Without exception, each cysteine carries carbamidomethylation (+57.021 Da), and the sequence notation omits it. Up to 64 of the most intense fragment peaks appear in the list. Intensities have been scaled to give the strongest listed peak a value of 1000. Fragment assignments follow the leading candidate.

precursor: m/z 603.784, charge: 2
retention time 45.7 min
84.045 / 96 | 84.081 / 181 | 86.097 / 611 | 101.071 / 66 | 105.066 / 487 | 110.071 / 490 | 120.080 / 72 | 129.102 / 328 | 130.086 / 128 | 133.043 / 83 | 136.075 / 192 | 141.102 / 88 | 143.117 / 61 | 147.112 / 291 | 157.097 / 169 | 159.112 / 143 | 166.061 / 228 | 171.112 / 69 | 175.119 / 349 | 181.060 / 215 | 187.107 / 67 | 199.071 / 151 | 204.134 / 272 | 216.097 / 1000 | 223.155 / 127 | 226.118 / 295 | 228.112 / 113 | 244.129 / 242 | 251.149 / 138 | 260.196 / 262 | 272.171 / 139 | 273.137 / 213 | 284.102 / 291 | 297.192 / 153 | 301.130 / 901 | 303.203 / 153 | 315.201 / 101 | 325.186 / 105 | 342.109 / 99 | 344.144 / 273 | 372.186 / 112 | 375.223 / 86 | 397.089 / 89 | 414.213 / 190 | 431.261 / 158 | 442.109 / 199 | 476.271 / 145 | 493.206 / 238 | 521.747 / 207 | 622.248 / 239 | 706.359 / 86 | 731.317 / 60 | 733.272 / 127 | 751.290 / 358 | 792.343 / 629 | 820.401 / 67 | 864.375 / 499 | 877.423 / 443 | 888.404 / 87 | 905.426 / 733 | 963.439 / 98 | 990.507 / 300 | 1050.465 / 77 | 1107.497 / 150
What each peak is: 147.112 y1 +K, 493.206 y4 +GCE, 622.248 y5 +E, 751.290 y6 +Q(+0.98), 864.375 y7 +L, 963.439 y8 +V, 1050.465 y9 +S, 1107.497 y10 +G, 157.097 b2 +VG, 244.129 b3 +S, 130.086 y1-NH3, 226.118 b3-H2O, 325.186 b4-H2O, 129.102 a2, 84.045 immonium E-H2O, 84.081 immonium K-NH3, 86.097 immonium L/I, 133.043 immonium C(cam)
Best hit: VGSVLQ(+0.98)EGCEK (confident, 99%)
Modified residues: deamidation on Q6
Explained intensity: 28%
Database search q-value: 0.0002
Taxon: Mus musculus
Neutral mass: 1205.553 Da
Stretches of unproven order: G8-E10

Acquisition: The sample was prepared from Mus musculus. The sample: genotype: wild type. Protein digestion was performed with trypsin. Instrument: Q Exactive Plus; fragmentation: HCD.